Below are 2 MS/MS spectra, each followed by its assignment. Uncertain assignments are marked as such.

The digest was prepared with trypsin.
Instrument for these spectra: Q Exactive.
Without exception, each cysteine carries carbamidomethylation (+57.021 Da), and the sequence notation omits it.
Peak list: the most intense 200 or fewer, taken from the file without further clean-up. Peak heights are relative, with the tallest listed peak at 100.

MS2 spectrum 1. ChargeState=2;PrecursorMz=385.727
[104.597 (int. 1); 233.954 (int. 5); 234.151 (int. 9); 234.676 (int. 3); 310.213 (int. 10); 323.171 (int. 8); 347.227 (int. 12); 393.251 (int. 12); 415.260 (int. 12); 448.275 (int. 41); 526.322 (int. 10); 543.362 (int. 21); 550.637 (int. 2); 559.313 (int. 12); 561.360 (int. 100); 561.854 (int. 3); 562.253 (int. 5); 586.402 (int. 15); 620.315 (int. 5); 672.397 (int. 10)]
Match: QPPTVTK, probability 75%; alternatively other, probability 25%
Identified fragments: 448.28 -> y(4); 347.23 -> y(3); 323.17 -> b(3)

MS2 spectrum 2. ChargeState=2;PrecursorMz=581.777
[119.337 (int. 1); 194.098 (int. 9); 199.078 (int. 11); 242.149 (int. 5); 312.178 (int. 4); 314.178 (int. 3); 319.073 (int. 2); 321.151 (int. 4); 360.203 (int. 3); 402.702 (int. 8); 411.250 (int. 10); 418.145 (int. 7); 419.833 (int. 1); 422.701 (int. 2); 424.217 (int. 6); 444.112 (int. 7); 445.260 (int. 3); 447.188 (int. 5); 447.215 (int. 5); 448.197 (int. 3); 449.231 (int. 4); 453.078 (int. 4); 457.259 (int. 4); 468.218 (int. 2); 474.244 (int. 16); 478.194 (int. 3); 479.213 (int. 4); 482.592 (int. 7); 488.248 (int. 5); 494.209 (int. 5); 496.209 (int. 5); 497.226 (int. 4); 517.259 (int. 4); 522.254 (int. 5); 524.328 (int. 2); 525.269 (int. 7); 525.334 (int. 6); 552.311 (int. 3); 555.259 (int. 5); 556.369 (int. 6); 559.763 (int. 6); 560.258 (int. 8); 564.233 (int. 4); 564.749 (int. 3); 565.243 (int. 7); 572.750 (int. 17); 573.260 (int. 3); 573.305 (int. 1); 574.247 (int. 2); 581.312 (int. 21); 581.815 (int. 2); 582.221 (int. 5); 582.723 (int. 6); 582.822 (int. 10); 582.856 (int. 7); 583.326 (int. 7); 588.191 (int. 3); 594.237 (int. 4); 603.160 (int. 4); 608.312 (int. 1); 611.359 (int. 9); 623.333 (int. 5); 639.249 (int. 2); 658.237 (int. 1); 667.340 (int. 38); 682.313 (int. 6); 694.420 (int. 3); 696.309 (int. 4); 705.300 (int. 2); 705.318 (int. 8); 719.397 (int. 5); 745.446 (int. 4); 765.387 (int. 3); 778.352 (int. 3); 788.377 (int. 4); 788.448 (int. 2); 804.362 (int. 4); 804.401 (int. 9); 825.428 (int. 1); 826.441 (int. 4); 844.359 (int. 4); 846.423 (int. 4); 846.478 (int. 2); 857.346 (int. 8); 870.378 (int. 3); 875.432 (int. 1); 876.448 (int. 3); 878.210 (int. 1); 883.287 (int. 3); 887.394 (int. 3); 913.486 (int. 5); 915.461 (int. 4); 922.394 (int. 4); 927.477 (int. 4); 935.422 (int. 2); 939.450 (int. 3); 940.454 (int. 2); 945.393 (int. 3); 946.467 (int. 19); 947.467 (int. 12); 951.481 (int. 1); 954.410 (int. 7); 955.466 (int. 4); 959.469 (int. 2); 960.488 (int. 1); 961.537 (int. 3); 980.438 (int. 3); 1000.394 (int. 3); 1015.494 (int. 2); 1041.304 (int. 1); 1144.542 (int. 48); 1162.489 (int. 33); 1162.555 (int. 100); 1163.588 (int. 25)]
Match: ESAAHDYTLR, probability 85%; alternatively other, probability 15%
Identified fragments: 667.34 -> y(5); 946.47 -> y(8); 947.47 -> y(8) 13C; 804.40 -> y(6); 402.70 -> y(6)²⁺; 857.35 -> b(8)-H2O; 496.21 -> b(5); 517.26 -> y(9)²⁺; 478.19 -> b(5)-H2O; 552.31 -> y(4); 573.26 -> p-NH3²⁺; 468.22 -> a(5); 1015.49 -> y(9)-H2O; 875.43 -> y(7)